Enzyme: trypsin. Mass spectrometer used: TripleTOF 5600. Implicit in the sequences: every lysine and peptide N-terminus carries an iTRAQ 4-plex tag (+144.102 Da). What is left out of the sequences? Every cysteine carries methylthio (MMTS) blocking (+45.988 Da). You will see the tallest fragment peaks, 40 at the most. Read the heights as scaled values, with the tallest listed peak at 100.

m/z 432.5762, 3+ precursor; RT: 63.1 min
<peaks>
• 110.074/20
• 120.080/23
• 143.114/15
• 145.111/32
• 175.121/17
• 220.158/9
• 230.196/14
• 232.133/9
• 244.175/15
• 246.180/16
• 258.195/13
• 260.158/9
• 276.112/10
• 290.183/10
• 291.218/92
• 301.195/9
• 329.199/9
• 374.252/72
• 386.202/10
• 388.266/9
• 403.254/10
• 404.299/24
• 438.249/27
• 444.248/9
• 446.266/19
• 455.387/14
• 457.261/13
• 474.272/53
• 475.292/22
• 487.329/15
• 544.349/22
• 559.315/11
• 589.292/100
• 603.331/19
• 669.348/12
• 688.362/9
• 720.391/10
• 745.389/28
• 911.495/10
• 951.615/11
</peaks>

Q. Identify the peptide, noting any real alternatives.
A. ISEDVGLM(+15.99)K 99%

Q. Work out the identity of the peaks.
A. 145.111 = intact tag; 230.196 = a1; 258.195 = b1; 291.218 = y1; 374.252 = y2-CH4SO; 438.249 = y2; 446.266 = a3; 474.272 = b3; 589.292 = b4; 688.362 = b5; 745.389 = b6

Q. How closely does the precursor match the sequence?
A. A theoretical m/z of 432.5755 puts the error at +1.7 ppm.

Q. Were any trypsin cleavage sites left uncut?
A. Count: 0.

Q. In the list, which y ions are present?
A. y1 and y2.

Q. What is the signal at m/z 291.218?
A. m/z 291.218 corresponds to y1, i.e. the last residue (K), charge 1+.